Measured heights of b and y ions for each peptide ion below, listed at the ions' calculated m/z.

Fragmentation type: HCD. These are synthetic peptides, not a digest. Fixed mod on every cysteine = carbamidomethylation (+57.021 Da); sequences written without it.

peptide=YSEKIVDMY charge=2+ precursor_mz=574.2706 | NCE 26
182.081 999 y(1)
251.103 180 b(2)
313.122 310 y(2)
380.145 30 b(3)
418.213 160 b(7)(2+)
428.149 60 y(3)
483.734 60 b(8)(2+)
508.240 80 b(4)
527.217 20 y(4)
621.324 160 b(5)
640.301 10 y(5)
720.393 300 b(6)
768.396 80 y(6)
835.420 819 b(7)
897.439 260 y(7)
966.460 689 b(8)
984.471 300 y(8)

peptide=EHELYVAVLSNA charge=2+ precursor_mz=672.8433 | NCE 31
204.098 290 y(2)
267.109 110 b(2)
291.130 200 y(3)
396.151 170 b(3)
404.214 110 y(4)
421.706 200 b(7)(2+)
471.240 130 b(8)(2+)
503.282 20 y(5)
509.235 160 b(4)
571.298 20 b(10)(2+)
673.388 739 y(7)
771.367 430 b(6)
842.404 999 b(7)
941.473 779 b(8)
1054.557 120 b(9)

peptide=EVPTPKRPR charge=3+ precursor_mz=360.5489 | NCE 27
175.119 10 y(1)
229.118 30 b(2)
272.172 20 y(2)
327.214 360 y(5)(2+)
377.738 200 y(6)(2+)
426.264 999 y(7)(2+)
653.421 90 y(5)

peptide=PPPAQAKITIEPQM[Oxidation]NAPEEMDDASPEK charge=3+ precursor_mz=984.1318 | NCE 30
147.113 50 y(1)
195.113 90 b(2)
363.203 30 b(4)
373.208 370 y(3)
402.242 10 b(8)(2+)
460.240 130 y(4)
491.261 60 b(5)
509.308 10 b(10)(2+)
531.277 160 y(5)
562.298 100 b(6)
573.830 60 b(11)(2+)
622.356 40 b(12)(2+)
624.258 180 y(11)(2+)
646.304 120 y(6)
659.777 30 y(12)(2+)
686.385 80 b(13)(2+)
690.393 100 b(7)
759.903 70 b(14)(2+)
761.331 90 y(7)
803.477 90 b(8)
816.924 90 b(15)(2+)
852.443 230 b(16)(2+)
892.372 110 y(8)
902.872 440 y(16)(2+)
1017.609 120 b(10)
1021.414 100 y(9)
1030.012 10 b(19)(2+)
1146.652 599 b(11)
1150.457 50 y(10)
1210.559 10 b(22)(2+)
1247.510 999 y(11)
1318.547 140 y(12)
1371.763 30 b(13)
1378.641 50 y(25)(2+)
1432.590 130 y(13)
1579.625 40 y(14)
1804.736 10 y(16)

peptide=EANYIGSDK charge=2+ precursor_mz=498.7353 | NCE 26
147.113 40 y(1)
201.087 70 b(2)
262.140 60 y(2)
315.130 50 b(3)
341.674 10 y(6)(2+)
349.172 70 y(3)
398.695 30 y(7)(2+)
406.193 999 y(4)
478.193 20 b(4)
519.277 529 y(5)
682.341 200 y(6)
796.384 230 y(7)
867.421 30 y(8)

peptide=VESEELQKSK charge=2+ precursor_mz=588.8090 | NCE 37
147.113 923 y(1)
229.118 934 b(2)
234.145 369 y(2)
316.150 87 b(3)
362.240 586 y(3)
474.753 228 y(8)(2+)
490.298 261 y(4)
539.275 65 y(9)(2+)
603.382 358 y(5)
732.425 434 y(6)
861.468 250 y(7)
948.500 999 y(8)
1077.542 282 y(9)

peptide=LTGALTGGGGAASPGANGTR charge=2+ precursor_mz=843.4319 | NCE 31
175.119 50 y(1)
215.139 120 b(2)
272.160 110 b(3)
276.167 20 y(2)
333.188 60 y(3)
343.198 430 b(4)
447.231 70 y(4)
456.282 80 b(5)
518.268 20 y(5)
557.329 40 b(6)
575.290 40 y(6)
614.351 20 b(7)
615.795 20 y(15)(2+)
671.372 10 b(8)
672.342 709 y(7)
759.374 350 y(8)
785.415 20 b(10)
830.411 310 y(9)
856.452 30 b(11)
901.449 130 y(10)
927.489 20 b(12)
958.470 220 y(11)
1014.521 10 b(13)
1015.492 240 y(12)
1072.513 370 y(13)
1129.534 999 y(14)
1230.582 909 y(15)
1343.666 190 y(16)
1414.703 10 y(17)
1471.725 40 y(18)

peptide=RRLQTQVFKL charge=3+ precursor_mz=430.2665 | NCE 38
132.102 160 y(1)
157.108 10 b(2)(2+)
260.197 100 y(2)
328.204 110 b(5)(2+)
392.233 999 b(6)(2+)
426.294 30 b(3)
441.767 250 b(7)(2+)
515.301 80 b(8)(2+)
579.349 70 b(9)(2+)
655.400 30 b(5)
783.458 120 b(6)
882.527 50 b(7)

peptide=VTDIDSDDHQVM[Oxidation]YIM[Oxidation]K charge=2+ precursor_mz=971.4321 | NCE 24
147.113 120 y(1)
201.123 130 b(2)
294.148 999 y(2)
316.150 380 b(3)
407.232 320 y(3)
429.234 160 b(4)
544.261 310 b(5)
570.296 220 y(4)
686.788 180 b(12)(2+)
699.805 340 y(11)(2+)
717.331 290 y(5)
746.320 90 b(7)
757.319 210 y(12)(2+)
768.320 290 b(13)(2+)
813.861 779 y(13)(2+)
816.399 320 y(6)
824.862 70 b(14)(2+)
861.347 200 b(8)
871.374 509 y(14)(2+)
898.379 80 b(15)(2+)
921.898 290 y(15)(2+)
944.458 210 y(7)
998.406 190 b(9)
1081.517 190 y(8)
1126.465 340 b(10)
1196.544 200 y(9)
1225.533 390 b(11)
1311.571 130 y(10)
1372.568 360 b(12)
1398.603 330 y(11)
1513.630 260 y(12)
1535.632 290 b(13)
1648.716 719 b(14)
1795.751 70 b(15)

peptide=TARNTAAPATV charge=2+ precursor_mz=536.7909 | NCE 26
118.086 30 y(1)
219.134 310 y(2)
387.224 410 y(4)
392.209 90 b(8)(2+)
427.728 90 b(9)(2+)
458.261 50 y(5)
478.251 110 b(10)(2+)
486.267 50 y(10)(2+)
615.321 90 b(6)
686.358 999 b(7)
854.448 420 b(9)
955.496 80 b(10)